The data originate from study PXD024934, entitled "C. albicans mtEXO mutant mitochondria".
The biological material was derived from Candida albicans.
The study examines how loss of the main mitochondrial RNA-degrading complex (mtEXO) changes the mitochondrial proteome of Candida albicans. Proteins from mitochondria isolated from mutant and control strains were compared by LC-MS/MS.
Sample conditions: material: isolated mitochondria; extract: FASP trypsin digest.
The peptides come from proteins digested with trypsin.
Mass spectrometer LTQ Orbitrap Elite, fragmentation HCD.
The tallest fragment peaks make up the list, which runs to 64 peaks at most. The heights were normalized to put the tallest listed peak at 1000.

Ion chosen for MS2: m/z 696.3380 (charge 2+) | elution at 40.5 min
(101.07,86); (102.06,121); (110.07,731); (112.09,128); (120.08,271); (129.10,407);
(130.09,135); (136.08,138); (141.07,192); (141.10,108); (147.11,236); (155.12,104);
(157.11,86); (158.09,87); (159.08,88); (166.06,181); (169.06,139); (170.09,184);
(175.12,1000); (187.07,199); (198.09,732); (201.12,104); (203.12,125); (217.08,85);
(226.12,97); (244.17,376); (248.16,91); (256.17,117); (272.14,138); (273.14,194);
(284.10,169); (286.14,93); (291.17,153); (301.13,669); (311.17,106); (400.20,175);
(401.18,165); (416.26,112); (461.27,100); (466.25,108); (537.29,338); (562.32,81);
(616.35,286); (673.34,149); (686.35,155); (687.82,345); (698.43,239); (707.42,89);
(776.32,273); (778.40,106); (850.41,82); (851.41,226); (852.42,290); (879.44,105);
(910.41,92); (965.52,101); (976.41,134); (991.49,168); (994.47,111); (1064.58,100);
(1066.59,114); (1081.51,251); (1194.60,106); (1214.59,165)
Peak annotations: Q immonium at 101.07 | E immonium at 102.06 | R-NH3 immonium at 112.09 | Y immonium at 136.08 | y1-H2O at 157.11 | y1-NH3 at 158.09 | y1 at 175.12 | b2 at 272.14 | b3 at 401.18 | y3 at 416.26 | y5 at 616.35 | p-NH3^2 at 687.82 | b6 at 776.32 | b8 at 976.41 | y8 at 991.49
Candidate sequences:
* RDEPYDAELQR | very strong, 99%
Modifications: none
Formula: C58H90N18O22
Monoisotopic mass: 1390.6477 Da
Backbone bonds with an ion: 5 of 10
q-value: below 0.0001
From protein: Epsin (ENT2, A0A1D8PGB7)
Protein's organism: Candida albicans
Order not fixed by the main ion series: R1-D2, P4-D6, A7-E8, L9-Q10